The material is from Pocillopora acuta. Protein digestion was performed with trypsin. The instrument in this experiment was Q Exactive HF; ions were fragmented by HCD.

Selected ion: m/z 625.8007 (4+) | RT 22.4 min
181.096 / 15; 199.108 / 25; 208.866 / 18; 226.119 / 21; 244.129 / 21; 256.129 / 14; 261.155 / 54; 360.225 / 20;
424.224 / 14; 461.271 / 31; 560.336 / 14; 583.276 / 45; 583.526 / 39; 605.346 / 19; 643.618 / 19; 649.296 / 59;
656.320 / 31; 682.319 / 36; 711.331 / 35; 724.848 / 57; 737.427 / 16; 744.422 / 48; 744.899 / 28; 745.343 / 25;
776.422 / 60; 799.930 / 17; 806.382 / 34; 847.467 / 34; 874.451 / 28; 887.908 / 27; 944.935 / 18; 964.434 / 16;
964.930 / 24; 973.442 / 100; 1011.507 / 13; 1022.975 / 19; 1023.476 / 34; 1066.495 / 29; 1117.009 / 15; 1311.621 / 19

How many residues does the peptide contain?
23 residues.

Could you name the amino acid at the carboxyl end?
Lysine, symbol K.

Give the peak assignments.
- y2, 261.155
- y3, 360.225
- y4, 461.271
- y5, 560.336
- y8, 874.451
- y9, 1011.507
- y12, 1311.621
- y12²⁺, 656.320
- y13²⁺, 724.848
- y14²⁺, 806.382
- y15²⁺, 887.908
- y16²⁺, 944.935
- y17²⁺, 973.442
- y17³⁺, 649.296
- y18²⁺, 1022.975
- y18³⁺, 682.319
- y19²⁺, 1066.495
- y19³⁺, 711.331
- y20²⁺, 1117.009
- y21⁴⁺, 583.276
- b14²⁺, 745.343
- y2-NH3, 244.129
- y17-H2O²⁺, 964.434
- y17-NH3²⁺, 964.930
- int(PT-H2O), 181.096
- int(PT), 199.108
- int(GPT), 256.129
- y21⁴⁺ iso1, 583.526
- y18²⁺ iso1, 1023.476

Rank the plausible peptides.
LGPTSVGNYYHGQDHEGQVTVNK, high, 99%